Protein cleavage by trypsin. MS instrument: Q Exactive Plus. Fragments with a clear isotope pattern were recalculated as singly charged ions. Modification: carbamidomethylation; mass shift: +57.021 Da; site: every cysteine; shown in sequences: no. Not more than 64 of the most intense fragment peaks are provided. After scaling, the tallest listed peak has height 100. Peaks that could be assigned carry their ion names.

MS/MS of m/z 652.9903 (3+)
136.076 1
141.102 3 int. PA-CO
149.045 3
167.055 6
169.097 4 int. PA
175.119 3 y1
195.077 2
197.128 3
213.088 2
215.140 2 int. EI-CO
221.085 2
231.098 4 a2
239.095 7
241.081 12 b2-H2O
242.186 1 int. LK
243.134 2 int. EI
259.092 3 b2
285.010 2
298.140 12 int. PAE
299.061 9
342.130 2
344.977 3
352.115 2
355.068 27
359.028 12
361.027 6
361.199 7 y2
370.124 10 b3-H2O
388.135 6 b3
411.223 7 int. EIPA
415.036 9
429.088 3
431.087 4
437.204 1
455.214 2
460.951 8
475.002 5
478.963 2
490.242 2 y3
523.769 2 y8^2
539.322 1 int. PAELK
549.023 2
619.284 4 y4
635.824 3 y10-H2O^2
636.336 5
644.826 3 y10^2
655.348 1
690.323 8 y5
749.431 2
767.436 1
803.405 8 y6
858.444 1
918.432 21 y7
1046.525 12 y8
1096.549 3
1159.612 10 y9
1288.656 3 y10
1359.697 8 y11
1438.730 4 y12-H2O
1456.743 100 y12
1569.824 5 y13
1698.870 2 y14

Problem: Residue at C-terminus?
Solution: Arginine, R.

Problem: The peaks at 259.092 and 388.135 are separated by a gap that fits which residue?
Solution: Observed 129.043, residue mass 129.043, matched to glutamate (E).

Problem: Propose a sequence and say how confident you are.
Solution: {"EEEIPAELKDLAEEWR": 0.99}

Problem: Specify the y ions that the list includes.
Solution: y1, y2, y3, y4, y5, y6, y7, y8, y9, y10, y11, y12, y13 and y14.

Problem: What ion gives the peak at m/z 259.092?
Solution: m/z 259.092 represents b2, namely the first 2 residues (EE), charge 1+.

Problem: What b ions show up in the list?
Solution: b2 and b3.